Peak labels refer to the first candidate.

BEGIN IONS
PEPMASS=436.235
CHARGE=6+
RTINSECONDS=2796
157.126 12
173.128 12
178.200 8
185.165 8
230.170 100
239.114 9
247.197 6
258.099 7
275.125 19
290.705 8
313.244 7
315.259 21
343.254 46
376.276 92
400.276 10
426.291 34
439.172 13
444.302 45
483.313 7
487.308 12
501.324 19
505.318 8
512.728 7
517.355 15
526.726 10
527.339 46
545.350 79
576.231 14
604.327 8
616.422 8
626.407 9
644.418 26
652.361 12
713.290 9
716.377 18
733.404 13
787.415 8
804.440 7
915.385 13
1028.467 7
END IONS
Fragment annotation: 376.276 (y1+), 505.318 (y2+), 733.404 (y5+), 804.440 (y6+), 343.254 (b1+), 444.302 (b2+), 545.350 (b3+), 644.418 (b4+), 487.308 (y2-H2O+), 716.377 (y5-NH3+), 787.415 (y6-NH3+), 426.291 (b2-H2O+), 527.339 (b3-H2O+), 626.407 (b4-H2O+), 315.259 (a1+), 517.355 (a3+), 616.422 (a4+), 239.114 (internal TH), 275.125 (internal HH), 439.172 (internal HWD), 576.231 (internal HHWD), 230.170 (cleaved tag)
Leading candidate: (tmt)-LTTVLTTHHHWDHAGGNEK(tmt) [0.90]
PTMs: a TMT 6/10/11-plex tag on the N-terminus and a TMT 6/10/11-plex tag on K19
Elemental formula: C110[13C]8H180N32[15N]2O33
Theoretical neutral mass: 2611.3661 Da
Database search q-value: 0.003
Precursor neutral mass: 2611.366 Da
Stretches of unproven order: L5-H13, G15-N17

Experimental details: The sample was taken from Mus musculus. Proteins were digested with trypsin. Spectra from Orbitrap Fusion Lumos, fragmentation method HCD.